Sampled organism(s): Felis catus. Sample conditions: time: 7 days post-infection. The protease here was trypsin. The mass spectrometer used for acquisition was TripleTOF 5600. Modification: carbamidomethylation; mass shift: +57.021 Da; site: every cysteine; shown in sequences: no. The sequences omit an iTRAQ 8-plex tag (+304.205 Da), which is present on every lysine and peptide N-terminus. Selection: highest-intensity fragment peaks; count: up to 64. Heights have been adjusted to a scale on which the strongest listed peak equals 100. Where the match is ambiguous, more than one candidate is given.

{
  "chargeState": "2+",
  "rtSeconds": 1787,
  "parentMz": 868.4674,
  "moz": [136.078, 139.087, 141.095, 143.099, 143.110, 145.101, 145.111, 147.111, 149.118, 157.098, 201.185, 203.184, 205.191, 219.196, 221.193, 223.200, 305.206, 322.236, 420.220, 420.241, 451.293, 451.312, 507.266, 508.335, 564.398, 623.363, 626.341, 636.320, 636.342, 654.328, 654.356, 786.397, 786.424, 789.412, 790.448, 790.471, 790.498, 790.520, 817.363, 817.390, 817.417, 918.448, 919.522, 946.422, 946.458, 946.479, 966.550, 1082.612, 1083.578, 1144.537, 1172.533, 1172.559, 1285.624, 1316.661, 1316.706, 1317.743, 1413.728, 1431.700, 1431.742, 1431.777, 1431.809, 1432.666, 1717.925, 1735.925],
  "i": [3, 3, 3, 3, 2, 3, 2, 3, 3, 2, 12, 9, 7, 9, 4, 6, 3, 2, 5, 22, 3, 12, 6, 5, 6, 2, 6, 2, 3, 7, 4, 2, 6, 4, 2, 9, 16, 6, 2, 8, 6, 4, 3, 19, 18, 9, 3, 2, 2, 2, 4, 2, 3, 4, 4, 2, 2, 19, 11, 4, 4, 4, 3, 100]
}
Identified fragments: 451.312 -> y1; 564.398 -> y2; 790.498 -> y4; 919.522 -> y5; 1082.612 -> y6; 1316.706 -> y8; 420.241 -> b1; 507.266 -> b2; 654.328 -> b3; 817.417 -> b4; 946.458 -> b5; 1172.533 -> b7; 1285.624 -> b8; 636.320 -> b3-H2O; 626.341 -> a3; 789.412 -> a4; 918.448 -> a5; 1144.537 -> a7; 1735.925 -> prec; 136.078 -> immonium Y
Peptide call: DSFYEPELK [99%]
Theoretical neutral mass: 1734.9290 Da
Precursor mass error: -5.0 ppm
Organism: Felis catus
Measured neutral mass: 1734.920 Da
Residues the ladder does not order: P6-E7